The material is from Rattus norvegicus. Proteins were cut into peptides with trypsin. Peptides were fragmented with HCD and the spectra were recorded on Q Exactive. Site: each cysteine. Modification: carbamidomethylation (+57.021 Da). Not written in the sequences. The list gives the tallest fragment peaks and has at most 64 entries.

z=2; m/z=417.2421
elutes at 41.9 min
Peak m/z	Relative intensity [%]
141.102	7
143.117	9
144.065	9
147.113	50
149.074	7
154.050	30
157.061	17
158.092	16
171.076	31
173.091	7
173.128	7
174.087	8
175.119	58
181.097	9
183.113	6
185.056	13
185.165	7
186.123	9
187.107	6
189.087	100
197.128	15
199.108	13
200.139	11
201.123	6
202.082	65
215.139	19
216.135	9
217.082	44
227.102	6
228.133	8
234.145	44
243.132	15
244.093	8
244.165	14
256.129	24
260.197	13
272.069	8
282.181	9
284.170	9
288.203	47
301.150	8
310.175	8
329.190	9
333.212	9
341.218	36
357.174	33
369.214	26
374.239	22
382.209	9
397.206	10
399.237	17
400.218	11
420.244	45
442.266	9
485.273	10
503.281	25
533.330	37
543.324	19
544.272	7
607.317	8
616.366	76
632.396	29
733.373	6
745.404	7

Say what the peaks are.
y1 +K = 147.113; y2 +S = 234.145; y3 +V = 333.212; y4 +S = 420.244; y5 +I = 533.330; y6 +V = 632.396; b2 +SN = 202.082; b3 +V = 301.150; y2-H2O = 216.135; b2-NH3 = 185.056; b4-NH3 = 397.206; a2 = 174.087

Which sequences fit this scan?
SNVISVSK
Confidence in the match: confident

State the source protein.
NXPE family member 4 (Nxpe4, Q5XI89), residues 287 to 294 (other genes whose proteins hold it: 1).

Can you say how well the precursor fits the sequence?
We calculate m/z 417.2400, so the error is +5.1 ppm.

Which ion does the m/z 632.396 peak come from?
Assignment for m/z 632.396: y6, i.e. the last 6 residues (VISVSK), charge 1+.

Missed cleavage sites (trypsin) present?
Zero.